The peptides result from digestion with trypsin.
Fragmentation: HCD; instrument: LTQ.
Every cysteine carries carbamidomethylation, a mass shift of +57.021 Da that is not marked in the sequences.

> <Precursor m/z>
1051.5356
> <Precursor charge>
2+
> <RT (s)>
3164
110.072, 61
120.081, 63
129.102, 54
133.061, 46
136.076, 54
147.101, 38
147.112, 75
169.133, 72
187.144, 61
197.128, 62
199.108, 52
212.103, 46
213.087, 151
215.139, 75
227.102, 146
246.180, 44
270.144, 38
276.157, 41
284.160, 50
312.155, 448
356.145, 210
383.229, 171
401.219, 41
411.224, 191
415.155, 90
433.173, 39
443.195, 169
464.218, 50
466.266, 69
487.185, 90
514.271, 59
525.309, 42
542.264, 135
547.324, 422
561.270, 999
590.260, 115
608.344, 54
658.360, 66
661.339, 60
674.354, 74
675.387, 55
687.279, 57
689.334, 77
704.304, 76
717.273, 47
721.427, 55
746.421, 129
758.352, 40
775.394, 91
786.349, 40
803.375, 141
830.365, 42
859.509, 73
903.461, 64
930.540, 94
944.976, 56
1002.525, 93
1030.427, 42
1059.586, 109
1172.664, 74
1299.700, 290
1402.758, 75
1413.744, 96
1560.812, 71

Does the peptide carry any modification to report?
Modifications to report: none.

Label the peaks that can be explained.
147.112 y1 +K
276.157 y2 +E
464.218 y4 +GM
561.270 y5 +P
674.354 y6 +I
775.394 y7 +T
903.461 y8 +Q
1002.525 y9 +V
1299.700 y12 +PSI
1413.744 y13 +N
1560.812 y14 +F
197.128 b2 +VP
312.155 b3 +D
411.224 b4 +V
542.264 b5 +M
689.334 b6 +F
803.375 b7 +N
129.102 y1-H2O
786.349 b7-NH3
169.133 a2
284.160 a3
383.229 a4
514.271 a5
661.339 a6
187.144 TI-CO internal
212.103 NP internal
213.087 PD internal
215.139 TI internal
443.195 PDVM internal
590.260 PDVMF internal
704.304 PDVMFN internal
120.081 imm F

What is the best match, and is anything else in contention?
1. VPDVMFNPSIVQTIPGMEK: confident

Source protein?
Actin-related protein 4 (ARP4, Q84M92), residues 308 to 326 (other genes whose proteins hold it: 3).